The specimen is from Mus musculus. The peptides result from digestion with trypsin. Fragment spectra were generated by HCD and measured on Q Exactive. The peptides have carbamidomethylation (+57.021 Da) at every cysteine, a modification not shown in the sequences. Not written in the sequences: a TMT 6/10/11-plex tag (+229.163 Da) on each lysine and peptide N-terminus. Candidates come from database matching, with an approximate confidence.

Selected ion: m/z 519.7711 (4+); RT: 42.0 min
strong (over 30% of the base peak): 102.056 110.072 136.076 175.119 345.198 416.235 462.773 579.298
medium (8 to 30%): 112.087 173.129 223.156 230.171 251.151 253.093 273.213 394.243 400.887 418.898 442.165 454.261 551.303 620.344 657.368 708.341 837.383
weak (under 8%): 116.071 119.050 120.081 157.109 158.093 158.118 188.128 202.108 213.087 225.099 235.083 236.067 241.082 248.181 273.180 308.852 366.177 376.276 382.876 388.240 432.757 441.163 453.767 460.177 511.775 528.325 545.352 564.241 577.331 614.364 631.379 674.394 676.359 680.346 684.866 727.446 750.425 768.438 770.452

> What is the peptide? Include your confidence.
N[+0.9840]AYEESLDHLETLRR (99%)

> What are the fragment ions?
175.119  y1
545.352  y4
273.180  y4++
674.394  y5
394.243  y6++
462.773  y7++
308.852  y7+++
620.344  y10++
684.866  y11++
345.198  b1
416.235  b2
579.298  b3
708.341  b4
837.383  b5
157.109  y1-H2O
158.093  y1-NH3
528.325  y4-NH3
657.368  y5-NH3
770.452  y6-NH3
453.767  y7-H2O++
454.261  y7-NH3++
511.775  y8-NH3++
676.359  y11-NH3++
388.240  a2
551.303  a3
680.346  a4
223.156  HL-CO internal
225.099  DH-CO internal
251.151  HL internal
253.093  DH internal
366.177  LDH internal
102.056  Imm-E
110.072  Imm-H
112.087  Imm-R-NH3
136.076  Imm-Y
230.171  cleaved tag